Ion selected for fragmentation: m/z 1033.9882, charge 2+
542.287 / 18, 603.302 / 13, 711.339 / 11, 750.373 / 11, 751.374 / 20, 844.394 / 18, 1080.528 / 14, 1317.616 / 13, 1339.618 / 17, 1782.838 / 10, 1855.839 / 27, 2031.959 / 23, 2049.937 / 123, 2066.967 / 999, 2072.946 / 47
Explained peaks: 542.287: b5 | 603.302: y6 | 711.339: b6-NH3 | 750.373: y7 | 1080.528: y11 | 1317.616: b13 | 1339.618: y14 | 2066.967: p
Putative peptide: VLNTNWDGSSSGVFTNSPGK
Confidence: 90%
Elemental formula: C89H135N25O32
Calculated mass: 2065.9705 Da
Precursor error: -4.2 ppm
Neutral mass: 2065.962 Da

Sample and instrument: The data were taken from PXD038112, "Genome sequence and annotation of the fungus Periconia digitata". Sample from Periconia digitata. Sample details: strain: Y3 (CNCM I-4278); material: mycelium. Enzyme used for proteolysis: trypsin. The instrument in this experiment was timsTOF Pro.